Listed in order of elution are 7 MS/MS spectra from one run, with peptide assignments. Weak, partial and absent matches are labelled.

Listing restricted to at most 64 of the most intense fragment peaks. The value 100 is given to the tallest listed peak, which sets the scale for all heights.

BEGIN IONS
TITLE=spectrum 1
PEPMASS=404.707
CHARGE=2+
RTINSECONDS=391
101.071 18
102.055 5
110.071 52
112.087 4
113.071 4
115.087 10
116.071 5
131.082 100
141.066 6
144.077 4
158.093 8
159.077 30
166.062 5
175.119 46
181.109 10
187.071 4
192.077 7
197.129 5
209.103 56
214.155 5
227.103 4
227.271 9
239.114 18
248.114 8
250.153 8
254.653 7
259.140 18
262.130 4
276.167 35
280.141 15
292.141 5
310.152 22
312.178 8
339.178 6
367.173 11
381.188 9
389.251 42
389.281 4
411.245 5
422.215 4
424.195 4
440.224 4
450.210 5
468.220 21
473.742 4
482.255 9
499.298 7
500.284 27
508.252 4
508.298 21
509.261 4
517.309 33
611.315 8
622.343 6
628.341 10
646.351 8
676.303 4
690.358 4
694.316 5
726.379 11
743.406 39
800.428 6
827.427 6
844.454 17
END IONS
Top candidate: ADNPVHR [0.80] or another sequence or form [0.20]
Identified fragments:
- imm. H, 110.071
- imm. R-NH3, 112.087
- y1-NH3+, 158.093
- a2+, 159.077
- y1+, 175.119
- b2+, 187.071
- y4++, 254.653
- y2+, 312.178
- y3+, 411.245
- y4+, 508.298
- y5+, 622.343

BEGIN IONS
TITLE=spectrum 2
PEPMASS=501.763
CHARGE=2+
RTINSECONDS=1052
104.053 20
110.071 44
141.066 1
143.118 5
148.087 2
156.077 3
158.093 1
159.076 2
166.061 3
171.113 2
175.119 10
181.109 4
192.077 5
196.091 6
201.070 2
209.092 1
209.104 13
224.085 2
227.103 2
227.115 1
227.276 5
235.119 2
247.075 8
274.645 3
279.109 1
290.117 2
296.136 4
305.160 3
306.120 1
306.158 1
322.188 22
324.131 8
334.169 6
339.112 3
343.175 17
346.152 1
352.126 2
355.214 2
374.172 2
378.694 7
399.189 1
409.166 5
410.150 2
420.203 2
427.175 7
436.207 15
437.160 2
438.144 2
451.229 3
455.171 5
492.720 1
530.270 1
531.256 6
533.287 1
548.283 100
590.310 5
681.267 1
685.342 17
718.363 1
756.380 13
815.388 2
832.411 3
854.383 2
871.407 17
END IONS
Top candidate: GLNQGLNMR [0.90]
Modifications: none
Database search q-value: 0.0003
Identified fragments:
- imm. M, 104.053
- a2+, 143.118
- y1-NH3+, 158.093
- b2+, 171.113
- y1+, 175.119
- y2+, 306.158
- y3+, 420.203
- y4+, 533.287
- y5+, 590.310
- y6+, 718.363
- y7-NH3+, 815.388
- y7+, 832.411

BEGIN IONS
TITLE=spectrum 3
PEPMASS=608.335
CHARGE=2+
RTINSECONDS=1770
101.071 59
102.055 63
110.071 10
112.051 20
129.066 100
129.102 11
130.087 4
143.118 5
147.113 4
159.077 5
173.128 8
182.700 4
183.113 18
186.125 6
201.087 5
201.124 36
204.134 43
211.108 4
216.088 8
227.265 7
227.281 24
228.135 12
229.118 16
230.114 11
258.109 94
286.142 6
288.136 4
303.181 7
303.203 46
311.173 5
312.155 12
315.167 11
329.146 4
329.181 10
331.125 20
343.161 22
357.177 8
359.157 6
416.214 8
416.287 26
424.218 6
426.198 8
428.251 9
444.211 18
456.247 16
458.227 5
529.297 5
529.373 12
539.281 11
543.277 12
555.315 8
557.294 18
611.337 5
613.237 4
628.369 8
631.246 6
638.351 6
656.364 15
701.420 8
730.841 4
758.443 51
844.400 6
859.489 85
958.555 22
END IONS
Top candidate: GAEVTGGDILVGK [0.99]
Modifications: none
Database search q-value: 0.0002
Identified fragments:
- a2+, 101.071
- imm. E, 102.055
- b2+, 129.066
- y1-H2O+, 129.102
- y1-NH3+, 130.087
- y1+, 147.113
- internal-TG, 159.077
- internal-VT-CO, 173.128
- internal-VT-H2O, 183.113
- y2-H2O+, 186.125
- internal-AE, 201.087
- internal-VT, 201.124
- y2+, 204.134
- internal-EV-H2O, 211.108
- internal-EV, 229.118
- a3+, 230.114
- b3+, 258.109
- internal-GDI, 286.142
- y3+, 303.203
- internal-VTGG, 315.167
- a4+, 329.181
- internal-TGGD, 331.125
- internal-GGDI, 343.161
- b4+, 357.177
- y4+, 416.287
- b5+, 458.227
- y5+, 529.373
- y7+, 701.420
- y8+, 758.443
- y9+, 859.489
- y10+, 958.555

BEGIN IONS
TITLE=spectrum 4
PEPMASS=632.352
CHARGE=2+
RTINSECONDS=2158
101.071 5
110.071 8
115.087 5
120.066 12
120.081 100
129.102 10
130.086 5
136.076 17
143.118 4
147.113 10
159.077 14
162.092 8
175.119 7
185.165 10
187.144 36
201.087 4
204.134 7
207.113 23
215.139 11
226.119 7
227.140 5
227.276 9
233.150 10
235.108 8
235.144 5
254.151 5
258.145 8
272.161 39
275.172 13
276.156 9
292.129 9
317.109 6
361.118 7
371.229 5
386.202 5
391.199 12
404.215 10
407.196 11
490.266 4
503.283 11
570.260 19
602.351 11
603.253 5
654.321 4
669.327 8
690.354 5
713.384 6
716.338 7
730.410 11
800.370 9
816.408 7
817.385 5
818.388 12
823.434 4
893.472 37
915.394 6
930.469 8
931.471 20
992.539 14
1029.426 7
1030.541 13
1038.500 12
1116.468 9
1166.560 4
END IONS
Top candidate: TGLVYQVVEAGK [0.99]
Modifications: none
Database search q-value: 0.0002
Identified fragments:
- imm. Q, 101.071
- y1-H2O+, 129.102
- y1-NH3+, 130.086
- imm. Y, 136.076
- y1+, 147.113
- b2+, 159.077
- y2+, 204.134
- b3-H2O+, 254.151
- y3-NH3+, 258.145
- b3+, 272.161
- y3+, 275.172
- b4+, 371.229
- y4-H2O+, 386.202
- internal-VYQ, 391.199
- y4+, 404.215
- internal-VYQV, 490.266
- y5+, 503.283
- y6+, 602.351
- y7-NH3+, 713.384
- y7+, 730.410
- y8+, 893.472
- y9+, 992.539

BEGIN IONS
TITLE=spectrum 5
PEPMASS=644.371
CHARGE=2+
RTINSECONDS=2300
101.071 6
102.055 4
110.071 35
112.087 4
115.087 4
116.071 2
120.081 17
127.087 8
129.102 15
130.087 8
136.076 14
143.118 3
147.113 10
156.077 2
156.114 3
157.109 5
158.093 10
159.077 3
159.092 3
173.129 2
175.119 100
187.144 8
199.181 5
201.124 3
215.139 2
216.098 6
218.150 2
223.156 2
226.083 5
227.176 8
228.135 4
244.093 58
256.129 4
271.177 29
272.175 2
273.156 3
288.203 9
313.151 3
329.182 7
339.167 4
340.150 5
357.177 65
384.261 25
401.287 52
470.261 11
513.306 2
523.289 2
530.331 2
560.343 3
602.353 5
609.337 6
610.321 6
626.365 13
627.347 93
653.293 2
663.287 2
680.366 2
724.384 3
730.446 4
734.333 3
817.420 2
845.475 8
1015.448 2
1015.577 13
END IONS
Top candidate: [Carbamyl]-TKGIDGLTAQLK [0.40] or another sequence or form [0.60]
Identified fragments:
- imm. Q, 101.071
- y1-H2O+, 129.102
- y1-NH3+, 130.087
- y1+, 147.113
- b2-NH3+, 256.129
- b2+, 273.156
- b3-NH3+, 313.151
- y5+, 560.343
- y7+, 730.446
- y8+, 845.475
- y10+, 1015.577

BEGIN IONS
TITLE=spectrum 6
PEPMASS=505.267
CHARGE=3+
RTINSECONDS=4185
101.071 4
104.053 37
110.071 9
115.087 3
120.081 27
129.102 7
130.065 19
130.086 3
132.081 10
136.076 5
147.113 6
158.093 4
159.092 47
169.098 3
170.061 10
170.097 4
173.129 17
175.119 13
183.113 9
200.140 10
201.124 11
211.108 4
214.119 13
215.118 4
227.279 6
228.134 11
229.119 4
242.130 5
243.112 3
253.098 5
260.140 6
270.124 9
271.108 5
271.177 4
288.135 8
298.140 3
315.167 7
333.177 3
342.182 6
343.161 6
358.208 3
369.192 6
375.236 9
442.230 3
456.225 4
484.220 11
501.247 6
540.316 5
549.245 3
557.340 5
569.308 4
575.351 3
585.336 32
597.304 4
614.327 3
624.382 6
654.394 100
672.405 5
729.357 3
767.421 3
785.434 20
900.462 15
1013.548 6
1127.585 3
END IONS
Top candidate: not identified

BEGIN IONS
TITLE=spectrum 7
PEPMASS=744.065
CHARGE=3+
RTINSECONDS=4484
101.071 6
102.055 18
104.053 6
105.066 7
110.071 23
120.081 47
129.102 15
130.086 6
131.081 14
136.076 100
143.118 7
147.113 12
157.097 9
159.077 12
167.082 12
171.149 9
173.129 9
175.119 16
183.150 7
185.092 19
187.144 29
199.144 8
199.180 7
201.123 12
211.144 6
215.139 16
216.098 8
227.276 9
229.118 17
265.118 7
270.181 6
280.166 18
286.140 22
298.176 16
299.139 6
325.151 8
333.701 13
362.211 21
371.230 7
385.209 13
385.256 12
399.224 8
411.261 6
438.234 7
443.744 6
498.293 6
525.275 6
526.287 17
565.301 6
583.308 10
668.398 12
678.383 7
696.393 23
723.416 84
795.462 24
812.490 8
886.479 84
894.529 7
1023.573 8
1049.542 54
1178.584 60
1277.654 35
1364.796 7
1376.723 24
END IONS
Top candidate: ASPSLLDGIVVEYYGT[Dehydrated]PTPLR [0.45] or ASPSLLDGIVVEYYGTPT[Dehydrated]PLR [0.45]
The doubt is over which residue is modified.
Identified fragments (top candidate):
- imm. E, 102.055
- a2+, 131.081
- imm. Y, 136.076
- internal-SP-CO, 157.097
- b2+, 159.077
- internal-SP-H2O, 167.082
- internal-VV-CO, 171.149
- internal-SL-CO, 173.129
- y1+, 175.119
- internal-PL-CO, 183.150
- internal-SP, 185.092
- internal-VV, 199.144
- internal-SL, 201.123
- internal-PL, 211.144
- internal-LD, 229.118
- internal-GIV, 270.181
- internal-PSL-H2O, 280.166
- internal-LDG, 286.140
- internal-PSL, 298.176
- b4-H2O+, 325.151
- y6++, 333.701
- y7++, 362.211
- internal-SPSL, 385.209
- y3+, 385.256
- internal-LLDG, 399.224
- internal-PSLL, 411.261
- b5-H2O+, 438.234
- y8++, 443.744
- y9++, 525.275
- internal-PSLLD, 526.287
- internal-PSLLDG, 583.308
- y7+, 723.416
- y8+, 886.479
- y9+, 1049.542
- y10+, 1178.584
- y11+, 1277.654
- y12+, 1376.723

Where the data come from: Proteins were cut into peptides with trypsin. Fragmentation by HCD.